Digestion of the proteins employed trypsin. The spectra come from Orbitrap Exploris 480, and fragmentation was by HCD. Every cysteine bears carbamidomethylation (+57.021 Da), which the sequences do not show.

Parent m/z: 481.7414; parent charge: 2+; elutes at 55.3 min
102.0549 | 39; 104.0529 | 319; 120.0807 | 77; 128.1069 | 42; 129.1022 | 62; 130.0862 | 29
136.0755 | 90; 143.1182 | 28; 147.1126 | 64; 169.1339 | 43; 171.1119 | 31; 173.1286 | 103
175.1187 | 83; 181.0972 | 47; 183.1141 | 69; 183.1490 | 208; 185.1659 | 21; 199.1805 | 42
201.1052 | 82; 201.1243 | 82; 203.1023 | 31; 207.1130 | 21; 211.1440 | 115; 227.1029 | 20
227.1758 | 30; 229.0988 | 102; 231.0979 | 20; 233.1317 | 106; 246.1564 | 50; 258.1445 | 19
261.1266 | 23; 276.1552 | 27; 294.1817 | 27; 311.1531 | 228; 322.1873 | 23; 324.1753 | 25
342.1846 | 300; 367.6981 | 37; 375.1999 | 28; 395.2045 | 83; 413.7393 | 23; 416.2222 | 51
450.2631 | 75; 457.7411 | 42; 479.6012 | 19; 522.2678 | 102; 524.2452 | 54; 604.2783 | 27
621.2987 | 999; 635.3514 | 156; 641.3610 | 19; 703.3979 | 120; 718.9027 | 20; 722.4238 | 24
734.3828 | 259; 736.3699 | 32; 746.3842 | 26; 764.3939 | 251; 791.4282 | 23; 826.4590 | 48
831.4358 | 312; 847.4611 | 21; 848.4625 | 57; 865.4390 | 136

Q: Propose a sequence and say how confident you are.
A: MPLPEYGR, 0.99

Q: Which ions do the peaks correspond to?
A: {"immonium E": 102.0549, "immonium M": 104.0529, "immonium Y": 136.0755, "y1": 175.1187, "internal PL-CO": 183.1490, "a2": 201.1052, "internal PL": 211.1440, "internal PE": 227.1029, "b2": 229.0988, "y5^2+": 311.1531, "b3-H2O": 324.1753, "b3": 342.1846, "y6^2+": 367.6981, "y3": 395.2045, "y7^2+": 416.2222, "y4": 524.2452, "y5-NH3": 604.2783, "y5": 621.2987, "y6": 734.3828, "y7": 831.4358}

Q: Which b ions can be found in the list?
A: b2 and b3.

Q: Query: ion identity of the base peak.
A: The peak at m/z 621.2987 is y5: the last 5 residues (PEYGR), charge 1+.

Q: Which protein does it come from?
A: DUF4290 domain-containing protein (BT_2006, Q8A680, Bacteroides thetaiotaomicron), residues 10 to 17 (shared; other genes: 5).